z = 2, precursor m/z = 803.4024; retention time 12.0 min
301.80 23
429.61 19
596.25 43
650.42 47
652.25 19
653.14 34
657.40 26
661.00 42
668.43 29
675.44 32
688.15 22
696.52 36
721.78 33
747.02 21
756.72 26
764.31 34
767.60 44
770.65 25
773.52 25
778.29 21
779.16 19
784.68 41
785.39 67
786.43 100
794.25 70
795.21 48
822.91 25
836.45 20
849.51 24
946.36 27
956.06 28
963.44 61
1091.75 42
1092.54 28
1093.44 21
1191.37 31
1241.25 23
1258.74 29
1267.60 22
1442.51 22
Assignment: LTAEVENAKC[Propionamide]QNSK
Posterior probability: 0.99
Modified residues: propionamide on C10
Molecular formula: C65H112N20O25S
Share of listed intensity explained: 35%
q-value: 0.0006
Measured neutral mass: 1604.790 Da
Identified fragments:
y5 650.42
y6 778.29
y7 849.51
y8 963.44
y10 1191.37
y10^2+ 596.25
y11^2+ 661.00
y12^2+ 696.52
y13^2+ 747.02
b11 1258.74
y8-NH3 946.36
b13-NH3 1442.51
precursor-H2O^2+ 794.25

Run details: Species sampled: Desulfovibrio falkowii. Tests whether Desulfovibrio desulfuricans strain G11 fixes CO2 through the reductive glycine pathway. Label-free proteomes of cells grown autotrophically (H2/CO2/sulphate) were compared with cells grown heterotrophically with added acetate (acetate/H2/CO2/sulphate), in biological replicates; only two heterotrophic runs are in this set. Sample details: strain: G11 (DSM 7057); material: cells; medium: heterotrophic (acetate/H2/CO2/sulphate); time: late exponential phase. Proteolysis was carried out with trypsin. The instrument was LTQ Orbitrap, and the fragmentation method was CID. Fragments were measured at unit resolution, so match them within 0.5 m/z.